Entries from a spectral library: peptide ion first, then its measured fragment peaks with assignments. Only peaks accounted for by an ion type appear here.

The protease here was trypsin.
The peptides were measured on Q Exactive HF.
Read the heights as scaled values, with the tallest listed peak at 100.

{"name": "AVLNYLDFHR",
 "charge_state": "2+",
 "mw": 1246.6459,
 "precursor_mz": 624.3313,
 "peak_list": [[110.0712,25,"immonium H"],[112.0866,8,"immonium R-17"],[120.0805,56,"immonium F"],[136.0752,53,"immonium Y"],[143.1174,100,"a2"],[158.0915,11,"y1-17"],[171.1121,78,"b2"],[175.1184,84,"y1"],[284.1957,9,"b3"],[312.1791,10,"y2"],[391.1972,14,"int. LNY"],[398.2381,6,"b4"],[459.2456,54,"y3"],[539.2772,7,"y8^2+"],[574.2703,45,"y4"],[687.3558,50,"y5"],[850.4171,52,"y6"],[964.4592,59,"y7"],[1060.5120,9,"y8-17"],[1077.5443,40,"y8"]]}
Probability correct: 0.99

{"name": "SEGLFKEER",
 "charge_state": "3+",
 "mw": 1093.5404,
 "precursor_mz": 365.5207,
 "peak_list": [[102.0551,20,"immonium E"],[112.0868,6,"immonium R-17"],[120.0806,100,"immonium F"],[158.0926,6,"y1-17"],[175.1186,38,"y1"],[189.0862,28,"a2"],[217.0813,8,"b2"],[281.1527,5,"y4^2+"],[304.1611,20,"y2"],[354.6860,20,"y5^2+"],[411.2297,3,"y6^2+"],[433.2027,26,"y3"],[439.7390,17,"y7^2+"],[495.2565,7,"y8-18^2+"],[504.2624,4,"y8^2+"],[561.2963,32,"y4"],[708.3652,27,"y5"]]}
Probability correct: 0.99

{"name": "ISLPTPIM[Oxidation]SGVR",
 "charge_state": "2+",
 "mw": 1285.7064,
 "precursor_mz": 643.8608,
 "peak_list": [[129.1123,6,"immonium R"],[158.0921,6,"y1-17"],[173.1284,22,"a2"],[175.1189,47,"y1"],[183.1124,22,"b2-18"],[201.1227,50,"b2"],[296.1615,7,"int. PTP"],[296.1964,29,"b3-18"],[356.2110,11,"y7-64^2+"],[388.2099,81,"y7^2+"],[418.2398,7,"y4"],[438.7338,12,"y8^2+"],[487.2602,34,"y9^2+"],[501.2758,7,"y5-64"],[543.8033,6,"y10^2+"],[565.2777,16,"y5"],[678.3619,8,"y6"],[711.4149,40,"y7-64"],[775.4127,100,"y7"],[812.4574,8,"y8-64"],[876.4606,20,"y8"],[909.5136,76,"y9-64"],[956.5097,5,"b9"],[973.5129,82,"y9"]]}
Probability correct: 0.99